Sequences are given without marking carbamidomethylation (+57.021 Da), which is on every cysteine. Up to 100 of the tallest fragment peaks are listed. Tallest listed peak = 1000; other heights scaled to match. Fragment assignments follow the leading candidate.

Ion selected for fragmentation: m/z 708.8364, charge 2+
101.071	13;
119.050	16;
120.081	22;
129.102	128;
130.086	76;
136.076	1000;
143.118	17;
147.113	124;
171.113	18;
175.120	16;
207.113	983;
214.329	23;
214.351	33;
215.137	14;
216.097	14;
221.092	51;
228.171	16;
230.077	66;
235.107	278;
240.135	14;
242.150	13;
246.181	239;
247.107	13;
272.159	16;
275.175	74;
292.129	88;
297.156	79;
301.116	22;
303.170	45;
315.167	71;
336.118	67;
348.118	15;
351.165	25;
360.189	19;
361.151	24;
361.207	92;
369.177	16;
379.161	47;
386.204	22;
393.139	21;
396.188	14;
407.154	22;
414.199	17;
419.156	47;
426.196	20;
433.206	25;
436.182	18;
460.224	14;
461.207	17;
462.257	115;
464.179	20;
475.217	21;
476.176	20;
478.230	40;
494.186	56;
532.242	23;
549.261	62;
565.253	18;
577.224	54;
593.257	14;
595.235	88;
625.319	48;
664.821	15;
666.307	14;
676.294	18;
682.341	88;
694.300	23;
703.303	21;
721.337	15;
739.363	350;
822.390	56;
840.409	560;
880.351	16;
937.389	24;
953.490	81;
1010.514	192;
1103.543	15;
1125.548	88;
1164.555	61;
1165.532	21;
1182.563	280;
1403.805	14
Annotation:
  136.076 imm Y
  207.113 a2
  840.409 y8
  739.363 y7
  1182.563 y12
  235.107 b2
  246.181 y2
  1010.514 y10
  129.102 y1-H2O
  147.113 y1
  462.257 y4
  361.207 y3
  292.129 b3
  682.341 y6
  1125.548 y11
  953.490 y9
  130.086 y1-NH3
  336.118 internal YGD
  230.077 internal GDG
  1164.555 y12-H2O
  822.390 y8-H2O
  221.092 internal YG
  625.319 y5
  379.161 a4
  407.154 b4
  1165.532 y12-NH3
  393.139 internal YGDG
  464.179 b5
  171.113 internal GL
  436.182 a5
  143.118 internal GL-CO
  272.159 internal GLT
  228.171 y2-H2O
  216.097 internal TGG
  215.137 internal LT
Ranked matches: {"AYGDGLTGGYTDVK": "99%"}
Mods: none
Molecular formula: C62H93N15O23
Monoisotopic mass: 1415.6569 Da
Intensity explained: 80%
Backbone bonds with an ion: 12 of 13
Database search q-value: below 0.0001
Protein match: Uncharacterized protein (DPMN_118122, A0A9D4JN80)
Location: 2589-2602
Organism: Dreissena polymorpha
Neutral mass: 1415.658 Da

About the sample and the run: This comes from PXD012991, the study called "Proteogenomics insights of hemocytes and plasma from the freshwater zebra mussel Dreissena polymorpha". Species of origin: Dreissena polymorpha. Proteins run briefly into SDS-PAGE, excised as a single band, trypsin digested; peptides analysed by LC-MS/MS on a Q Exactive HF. Protease for the digest: trypsin.